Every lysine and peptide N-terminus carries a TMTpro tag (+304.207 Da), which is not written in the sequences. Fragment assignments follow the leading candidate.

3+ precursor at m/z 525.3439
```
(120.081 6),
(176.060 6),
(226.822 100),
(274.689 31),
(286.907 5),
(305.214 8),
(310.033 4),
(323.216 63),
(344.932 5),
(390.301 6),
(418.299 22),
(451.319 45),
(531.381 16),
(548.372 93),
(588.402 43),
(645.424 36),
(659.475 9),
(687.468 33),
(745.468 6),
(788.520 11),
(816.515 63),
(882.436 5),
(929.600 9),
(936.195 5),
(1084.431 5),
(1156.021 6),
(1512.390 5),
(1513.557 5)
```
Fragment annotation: 451.319 y1, 548.372 y2, 274.689 y2++, 645.424 y3, 323.216 y3++, 418.299 b1, 531.381 b2, 588.402 b3, 687.468 b4, 816.515 b5, 929.600 b6, 390.301 a1, 659.475 a4, 788.520 a5, 305.214 whole tag
First choice: LLGVEIPPK - 0.99
Formula: C62[13C]14H130N12[15N]4O18
Calculated monoisotopic mass: 1573.0100 Da
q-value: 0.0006
Protein match: NADH-quinone oxidoreductase subunit C/D (nuoC, Q6MIR5)
Position in protein: 255-263
Order not shown by the fragments: none

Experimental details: Sample origin: Bdellovibrio bacteriovorus HD100. Recorded for this sample: strain: HD100 and K-12 MG1655; material: cell pellet; genotype: wild type; medium: Ca/HEPES buffer. Peptides were produced with trypsin as the protease. The data come from Orbitrap Fusion Lumos.